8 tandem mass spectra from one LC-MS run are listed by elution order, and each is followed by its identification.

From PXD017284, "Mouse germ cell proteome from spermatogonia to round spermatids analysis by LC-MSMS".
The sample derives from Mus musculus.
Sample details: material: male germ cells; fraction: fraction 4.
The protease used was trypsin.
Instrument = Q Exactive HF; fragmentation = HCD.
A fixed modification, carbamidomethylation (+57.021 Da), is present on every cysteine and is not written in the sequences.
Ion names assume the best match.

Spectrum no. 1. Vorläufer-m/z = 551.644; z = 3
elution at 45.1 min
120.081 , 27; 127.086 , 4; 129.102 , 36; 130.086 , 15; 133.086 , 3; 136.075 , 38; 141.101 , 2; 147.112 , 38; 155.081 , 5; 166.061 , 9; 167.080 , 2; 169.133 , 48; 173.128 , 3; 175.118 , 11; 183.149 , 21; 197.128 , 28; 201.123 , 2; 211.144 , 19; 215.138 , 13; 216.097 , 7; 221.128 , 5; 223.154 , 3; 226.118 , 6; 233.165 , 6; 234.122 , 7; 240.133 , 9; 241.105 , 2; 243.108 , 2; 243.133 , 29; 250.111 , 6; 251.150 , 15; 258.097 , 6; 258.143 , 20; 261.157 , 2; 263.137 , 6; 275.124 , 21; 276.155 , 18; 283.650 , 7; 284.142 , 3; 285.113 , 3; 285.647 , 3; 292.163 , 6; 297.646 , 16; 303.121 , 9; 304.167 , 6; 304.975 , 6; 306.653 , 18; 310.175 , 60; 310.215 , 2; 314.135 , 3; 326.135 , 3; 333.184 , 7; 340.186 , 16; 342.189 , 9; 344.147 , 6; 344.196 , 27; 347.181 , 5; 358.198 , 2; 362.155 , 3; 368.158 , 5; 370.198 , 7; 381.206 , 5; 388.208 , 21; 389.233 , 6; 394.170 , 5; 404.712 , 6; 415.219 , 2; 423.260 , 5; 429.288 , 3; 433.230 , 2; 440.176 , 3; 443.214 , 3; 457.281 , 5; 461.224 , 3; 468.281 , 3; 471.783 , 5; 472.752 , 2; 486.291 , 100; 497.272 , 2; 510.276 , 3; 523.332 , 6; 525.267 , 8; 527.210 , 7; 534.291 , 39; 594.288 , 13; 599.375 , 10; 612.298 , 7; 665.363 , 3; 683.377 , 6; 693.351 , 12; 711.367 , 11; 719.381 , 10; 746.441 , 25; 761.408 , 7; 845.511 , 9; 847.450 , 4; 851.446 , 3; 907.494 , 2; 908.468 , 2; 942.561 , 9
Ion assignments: 147.112 is y1 +K, 276.155 is y2 +E, 486.291 is y4 +PL, 599.375 is y5 +I, 746.441 is y6 +F, 845.511 is y7 +V, 423.260 is y7 2+, 942.561 is y8 +P, 471.783 is y8 2+, 251.150 is b2 +IH, 388.208 is b3 +H, 525.267 is b4 +H, 263.137 is b4 2+, 612.298 is b5 +S, 306.653 is b5 2+, 711.367 is b6 +V, 404.712 is b7 2+ +P, 907.494 is b8 +V, 129.102 is y1-H2O, 130.086 is y1-NH3, 258.143 is y2-H2O, 468.281 is y4-H2O, 370.198 is b3-H2O, 594.288 is b5-H2O, 297.646 is b5-H2O 2+, 693.351 is b6-H2O, 347.181 is b6-H2O 2+, 223.154 is a2, 497.272 is a4, 683.377 is a6, 169.133 is int VP-CO, 183.149 is int IP-CO, 197.128 is int VP, 211.144 is int IP, 215.138 is int LE-CO, 233.165 is int FI-CO, 243.133 is int LE, 261.157 is int FI, 275.124 is int HH, 340.186 is int PLE, 344.147 is int HHS-H2O, 344.196 is int PVF, 362.155 is int HHS, 457.281 is int PVFI, 461.224 is int HHSV, 120.081 is Imm-F
Peptide matches:
1) IHHHSVPVFIPLEK (0.99)
Calculated monoisotopic mass: 1651.9198 Da; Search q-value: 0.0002

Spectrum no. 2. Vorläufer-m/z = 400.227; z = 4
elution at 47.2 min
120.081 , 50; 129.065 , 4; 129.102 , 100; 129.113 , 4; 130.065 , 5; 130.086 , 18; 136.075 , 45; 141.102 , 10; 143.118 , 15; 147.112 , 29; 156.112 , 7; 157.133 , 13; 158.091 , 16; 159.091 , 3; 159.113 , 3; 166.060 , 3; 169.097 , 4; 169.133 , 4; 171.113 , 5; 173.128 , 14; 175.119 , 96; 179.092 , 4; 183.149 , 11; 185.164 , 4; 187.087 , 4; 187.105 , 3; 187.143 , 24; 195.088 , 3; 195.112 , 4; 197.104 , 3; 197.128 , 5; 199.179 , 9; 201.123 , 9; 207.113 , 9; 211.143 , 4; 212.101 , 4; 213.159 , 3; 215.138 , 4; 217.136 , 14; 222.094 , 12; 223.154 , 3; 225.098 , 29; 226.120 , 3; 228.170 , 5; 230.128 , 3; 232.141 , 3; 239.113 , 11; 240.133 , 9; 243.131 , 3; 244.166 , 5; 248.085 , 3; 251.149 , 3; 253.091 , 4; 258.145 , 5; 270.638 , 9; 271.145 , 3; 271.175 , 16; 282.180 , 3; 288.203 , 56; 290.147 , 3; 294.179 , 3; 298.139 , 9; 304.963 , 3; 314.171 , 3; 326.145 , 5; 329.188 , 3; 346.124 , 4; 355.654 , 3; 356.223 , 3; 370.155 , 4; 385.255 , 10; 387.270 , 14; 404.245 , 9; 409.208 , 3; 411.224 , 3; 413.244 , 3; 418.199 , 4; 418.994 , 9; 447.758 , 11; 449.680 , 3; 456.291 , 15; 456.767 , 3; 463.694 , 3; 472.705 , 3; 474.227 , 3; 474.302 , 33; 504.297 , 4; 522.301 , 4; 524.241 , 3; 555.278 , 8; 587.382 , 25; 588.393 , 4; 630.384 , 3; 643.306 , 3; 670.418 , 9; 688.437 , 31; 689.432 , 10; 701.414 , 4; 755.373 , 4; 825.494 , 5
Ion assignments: 175.119 is y1 +R, 288.203 is y2 +L, 387.270 is y3 +V, 474.302 is y4 +S, 587.382 is y5 +L, 688.437 is y6 +T, 825.494 is y7 +H, 413.244 is y7 2+, 456.767 is y8 2+ +S, 228.170 is b2 +VK, 158.091 is y1-NH3, 271.175 is y2-NH3, 456.291 is y4-H2O, 670.418 is y6-H2O, 404.245 is y7-H2O 2+, 447.758 is y8-H2O 2+, 504.297 is y9-H2O 2+, 211.143 is b2-NH3, 555.278 is b5-H2O, 326.145 is int SHT, 346.124 is int EES, 129.113 is Imm-R
Peptide matches:
1) VKEESLSHTLSVLR (0.99)
Calculated monoisotopic mass: 1596.8835 Da; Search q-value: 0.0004

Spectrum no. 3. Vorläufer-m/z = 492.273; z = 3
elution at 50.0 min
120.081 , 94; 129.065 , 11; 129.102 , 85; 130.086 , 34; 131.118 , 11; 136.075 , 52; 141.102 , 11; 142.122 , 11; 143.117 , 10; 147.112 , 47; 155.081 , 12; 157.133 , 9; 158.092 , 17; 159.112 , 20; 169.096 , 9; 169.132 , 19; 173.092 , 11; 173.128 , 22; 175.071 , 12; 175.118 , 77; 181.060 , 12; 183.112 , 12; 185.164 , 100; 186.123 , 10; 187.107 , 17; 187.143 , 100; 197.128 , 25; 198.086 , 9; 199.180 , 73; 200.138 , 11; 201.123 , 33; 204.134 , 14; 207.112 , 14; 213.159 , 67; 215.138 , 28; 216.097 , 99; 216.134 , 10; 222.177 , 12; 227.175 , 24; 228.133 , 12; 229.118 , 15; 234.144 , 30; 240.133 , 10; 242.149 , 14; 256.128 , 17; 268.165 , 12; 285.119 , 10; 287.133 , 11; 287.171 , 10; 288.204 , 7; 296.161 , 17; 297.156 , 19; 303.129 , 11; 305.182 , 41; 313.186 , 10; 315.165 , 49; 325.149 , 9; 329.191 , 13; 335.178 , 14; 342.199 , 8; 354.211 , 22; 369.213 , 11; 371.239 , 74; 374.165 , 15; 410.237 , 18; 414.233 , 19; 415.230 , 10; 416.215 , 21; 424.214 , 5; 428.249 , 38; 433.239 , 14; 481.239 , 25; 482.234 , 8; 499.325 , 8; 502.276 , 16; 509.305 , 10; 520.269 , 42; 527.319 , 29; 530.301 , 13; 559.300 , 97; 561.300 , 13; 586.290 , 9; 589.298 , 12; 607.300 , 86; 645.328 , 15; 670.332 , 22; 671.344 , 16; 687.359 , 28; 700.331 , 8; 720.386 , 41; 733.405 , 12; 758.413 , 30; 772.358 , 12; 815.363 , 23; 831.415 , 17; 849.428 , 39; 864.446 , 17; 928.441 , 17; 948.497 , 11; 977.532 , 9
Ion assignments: 147.112 is y1 +K, 234.144 is y2 +S, 305.182 is y3 +A, 433.239 is y4 +Q, 520.269 is y5 +S, 607.300 is y6 +S, 720.386 is y7 +L, 849.428 is y8 +E, 948.497 is y9 +V, 213.159 is b2 +LV, 428.249 is b4 +SQ, 527.319 is b5 +V, 129.102 is y1-H2O, 130.086 is y1-NH3, 216.134 is y2-H2O, 287.171 is y3-H2O, 415.230 is y4-H2O, 416.215 is y4-NH3, 589.298 is y6-H2O, 831.415 is y8-H2O, 410.237 is b4-H2O, 509.305 is b5-H2O, 185.164 is a2, 499.325 is a5, 285.119 is int SSQ-H2O, 287.133 is int SQA, 297.156 is int VSQ-H2O, 303.129 is int SSQ, 315.165 is int VSQ, 342.199 is int VEL, 374.165 is int SSQA, 414.233 is int VSQV
Peptide matches:
1) LVSQVVELSSQASK (0.99)
Calculated monoisotopic mass: 1473.8039 Da; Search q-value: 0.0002

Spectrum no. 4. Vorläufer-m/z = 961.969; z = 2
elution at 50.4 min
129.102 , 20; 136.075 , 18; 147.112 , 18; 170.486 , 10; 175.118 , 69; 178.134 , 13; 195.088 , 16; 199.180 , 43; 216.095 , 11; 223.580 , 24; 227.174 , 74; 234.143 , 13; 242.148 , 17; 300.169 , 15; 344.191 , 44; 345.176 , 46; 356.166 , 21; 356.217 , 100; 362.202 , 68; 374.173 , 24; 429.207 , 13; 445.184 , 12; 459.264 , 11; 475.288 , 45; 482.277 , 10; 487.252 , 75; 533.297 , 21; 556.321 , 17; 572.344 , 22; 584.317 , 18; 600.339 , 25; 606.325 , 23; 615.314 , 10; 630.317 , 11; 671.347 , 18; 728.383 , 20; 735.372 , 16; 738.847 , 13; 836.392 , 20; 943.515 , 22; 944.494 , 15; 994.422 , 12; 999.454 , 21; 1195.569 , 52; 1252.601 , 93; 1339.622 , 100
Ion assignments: 175.118 is y1 +R, 836.392 is y8, 999.454 is y9 +Y, 1195.569 is y11 +PV, 1252.601 is y12 +G, 1339.622 is y13 +S, 738.847 is y14 2+ +H, 227.174 is b2 +IL, 584.317 is b5 +YGH, 671.347 is b6 +S, 728.383 is b7 +G, 199.180 is a2, 556.321 is a5, 195.088 is int GH, 216.095 is int GAS, 445.184 is int YGHS, 136.075 is Imm-Y
Peptide matches:
1) ILYGHSGPVYGASFSPDR (0.90)
Calculated monoisotopic mass: 1921.9323 Da; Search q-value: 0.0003

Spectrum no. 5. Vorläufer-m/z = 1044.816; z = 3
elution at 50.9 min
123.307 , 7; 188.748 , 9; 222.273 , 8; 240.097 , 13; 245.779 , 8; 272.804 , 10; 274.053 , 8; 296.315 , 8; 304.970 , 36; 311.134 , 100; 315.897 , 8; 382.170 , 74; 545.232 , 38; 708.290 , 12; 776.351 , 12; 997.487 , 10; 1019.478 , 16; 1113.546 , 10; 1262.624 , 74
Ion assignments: 997.487 is y9, 1262.624 is y12 +PPA, 1019.478 is y19 2+, 1113.546 is y21 2+ +TS, 240.097 is b2 +(-17.03)-QQ, 311.134 is b3 +A, 382.170 is b4 +A, 545.232 is b5 +Y, 708.290 is b6 +Y
Peptide matches:
1) (-17.03)-QQAAYYAQTSPQGMPQHPPAPQGFANHAR (0.90)
Calculated monoisotopic mass: 3131.4420 Da; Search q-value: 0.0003

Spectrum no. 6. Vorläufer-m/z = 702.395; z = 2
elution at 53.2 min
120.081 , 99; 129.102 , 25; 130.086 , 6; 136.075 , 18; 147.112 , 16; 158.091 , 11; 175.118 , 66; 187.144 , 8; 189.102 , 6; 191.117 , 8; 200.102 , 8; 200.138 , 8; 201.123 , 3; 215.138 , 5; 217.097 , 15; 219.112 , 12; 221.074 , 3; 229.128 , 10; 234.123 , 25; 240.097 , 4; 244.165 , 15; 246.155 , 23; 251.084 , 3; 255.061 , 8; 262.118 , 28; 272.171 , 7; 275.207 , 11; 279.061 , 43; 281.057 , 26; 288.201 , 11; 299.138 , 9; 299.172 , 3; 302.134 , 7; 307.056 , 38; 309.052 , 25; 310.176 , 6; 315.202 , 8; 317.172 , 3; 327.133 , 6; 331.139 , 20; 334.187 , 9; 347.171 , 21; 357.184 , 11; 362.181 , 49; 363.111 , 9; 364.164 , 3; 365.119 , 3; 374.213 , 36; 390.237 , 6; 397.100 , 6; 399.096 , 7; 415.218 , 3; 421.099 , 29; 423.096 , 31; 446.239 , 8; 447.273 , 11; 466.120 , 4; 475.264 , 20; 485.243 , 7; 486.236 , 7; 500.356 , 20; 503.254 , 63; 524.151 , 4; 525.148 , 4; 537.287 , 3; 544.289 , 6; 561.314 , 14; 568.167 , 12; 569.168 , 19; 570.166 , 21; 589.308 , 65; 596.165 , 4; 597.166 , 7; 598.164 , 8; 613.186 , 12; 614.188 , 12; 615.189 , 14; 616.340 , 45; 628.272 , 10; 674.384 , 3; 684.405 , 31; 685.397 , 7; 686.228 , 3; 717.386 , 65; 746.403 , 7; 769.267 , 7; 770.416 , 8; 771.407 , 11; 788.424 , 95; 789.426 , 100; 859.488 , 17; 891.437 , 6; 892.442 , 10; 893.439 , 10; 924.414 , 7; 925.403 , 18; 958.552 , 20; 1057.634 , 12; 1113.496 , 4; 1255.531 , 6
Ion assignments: 147.112 is y1 +K, 275.207 is y2 +K, 390.237 is y3 +D, 746.403 is y6 +QDL, 859.488 is y7 +L, 958.552 is y8 +V, 219.112 is b2 +FA, 347.171 is b3 +Q, 446.239 is b4 +V, 129.102 is y1-H2O, 130.086 is y1-NH3, 191.117 is a2, 120.081 is Imm-F
Peptide matches:
1) FAQVVLQDLDKK (0.90)
Calculated monoisotopic mass: 1402.7820 Da; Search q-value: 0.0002

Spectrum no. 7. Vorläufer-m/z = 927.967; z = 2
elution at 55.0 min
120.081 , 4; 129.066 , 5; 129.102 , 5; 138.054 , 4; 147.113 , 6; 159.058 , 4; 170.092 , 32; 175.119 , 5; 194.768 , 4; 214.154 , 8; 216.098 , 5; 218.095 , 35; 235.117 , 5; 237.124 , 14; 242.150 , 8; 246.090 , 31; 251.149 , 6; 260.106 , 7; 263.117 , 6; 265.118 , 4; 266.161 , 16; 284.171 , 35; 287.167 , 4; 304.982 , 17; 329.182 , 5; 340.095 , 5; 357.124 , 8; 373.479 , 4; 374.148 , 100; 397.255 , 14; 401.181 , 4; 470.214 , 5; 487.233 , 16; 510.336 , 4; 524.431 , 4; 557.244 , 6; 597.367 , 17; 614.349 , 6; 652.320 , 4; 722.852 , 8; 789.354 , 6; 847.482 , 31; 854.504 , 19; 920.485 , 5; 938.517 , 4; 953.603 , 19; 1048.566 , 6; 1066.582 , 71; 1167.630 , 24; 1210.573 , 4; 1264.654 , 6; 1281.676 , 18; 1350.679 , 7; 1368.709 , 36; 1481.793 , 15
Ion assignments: 147.113 is y1 +K, 284.171 is y2 +H, 397.255 is y3 +L, 510.336 is y4 +L, 597.367 is y5 +S, 854.504 is y8 +SGI, 1066.582 is y10 +PD, 1167.630 is y11 +T, 1281.676 is y12 +N, 1368.709 is y13 +S, 1481.793 is y14 +L, 246.090 is b2 +NM, 374.148 is b3 +Q, 487.233 is b4 +L, 789.354 is b7 +SNT, 129.102 is y1-H2O, 266.161 is y2-H2O, 1048.566 is y10-H2O, 1264.654 is y12-NH3, 357.124 is b3-NH3, 218.095 is a2, 214.154 is int QL-CO, 216.098 is int NT, 242.150 is int QL, 251.149 is int LH, 260.106 is int MQ, 329.182 is int QLS
Peptide matches:
1) NMQLSNTPDSGISLLHK (0.99)
Calculated monoisotopic mass: 1853.9305 Da; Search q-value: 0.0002

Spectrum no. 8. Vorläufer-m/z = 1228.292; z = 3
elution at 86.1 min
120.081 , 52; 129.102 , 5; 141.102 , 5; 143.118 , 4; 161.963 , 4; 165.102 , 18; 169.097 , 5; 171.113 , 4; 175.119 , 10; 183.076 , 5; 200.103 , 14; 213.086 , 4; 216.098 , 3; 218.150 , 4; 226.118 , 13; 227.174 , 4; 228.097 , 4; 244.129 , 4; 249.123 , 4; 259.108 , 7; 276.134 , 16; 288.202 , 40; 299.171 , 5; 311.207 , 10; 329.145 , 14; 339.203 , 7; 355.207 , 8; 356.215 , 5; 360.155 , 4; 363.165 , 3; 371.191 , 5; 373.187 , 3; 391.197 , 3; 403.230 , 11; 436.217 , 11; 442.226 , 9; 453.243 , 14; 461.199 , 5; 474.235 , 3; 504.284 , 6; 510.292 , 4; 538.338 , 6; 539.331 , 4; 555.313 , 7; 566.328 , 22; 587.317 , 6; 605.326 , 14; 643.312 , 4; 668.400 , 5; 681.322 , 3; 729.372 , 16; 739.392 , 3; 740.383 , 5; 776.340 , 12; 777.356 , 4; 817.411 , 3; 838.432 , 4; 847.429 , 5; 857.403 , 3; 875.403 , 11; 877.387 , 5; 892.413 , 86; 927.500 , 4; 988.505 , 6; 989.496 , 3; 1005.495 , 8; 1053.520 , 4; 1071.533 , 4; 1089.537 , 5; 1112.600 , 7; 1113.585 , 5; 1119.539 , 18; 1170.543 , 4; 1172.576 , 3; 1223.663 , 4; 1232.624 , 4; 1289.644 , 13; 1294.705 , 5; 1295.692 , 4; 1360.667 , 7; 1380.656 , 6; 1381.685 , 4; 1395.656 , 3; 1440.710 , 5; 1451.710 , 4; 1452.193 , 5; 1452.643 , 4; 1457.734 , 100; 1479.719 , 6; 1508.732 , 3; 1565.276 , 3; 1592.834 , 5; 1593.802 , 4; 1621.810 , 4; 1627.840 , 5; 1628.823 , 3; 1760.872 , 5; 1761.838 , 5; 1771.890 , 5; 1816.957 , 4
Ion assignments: 175.119 is y1 +R, 288.202 is y2 +L, 403.230 is y3 +D, 681.322 is y5 +YD, 892.413 is y7 +PN, 1005.495 is y8 +I, 1119.539 is y9 +N, 1232.624 is y10 +I, 1289.644 is y11 +G, 1360.667 is y12 +A, 1457.734 is y13 +P, 729.372 is y13 2+, 1627.840 is y15 +GI, 1771.890 is y17 +GS, 244.129 is b2 +DK, 391.197 is b3 +F, 504.284 is b4 +L, 605.326 is b5 +T, 817.411 is b7 +PD, 1380.656 is b12, 1479.719 is b13 +V, 1592.834 is b14 +L, 847.429 is b15 2+ +T, 777.356 is y6-H2O, 1440.710 is y13-NH3, 226.118 is b2-H2O, 373.187 is b3-H2O, 587.317 is b5-H2O, 474.235 is b8-NH3 2+, 838.432 is b15-H2O 2+, 141.102 is int PA-CO, 143.118 is int GI-CO, 169.097 is int PA, 171.113 is int GI, 213.086 is int PD, 216.098 is int AGS, 249.123 is int FT, 276.134 is int FAG, 339.203 is int GIPA, 360.155 is int PDF, 363.165 is int FAGS, 453.243 is int PAGIN, 461.199 is int TPDF, 566.328 is int PAGINI, 120.081 is Imm-F
Peptide matches:
1) DKFLTPDFTSLDVLTFAGSGIPAGINIPNYDDLR (0.99)
Calculated monoisotopic mass: 3681.8566 Da; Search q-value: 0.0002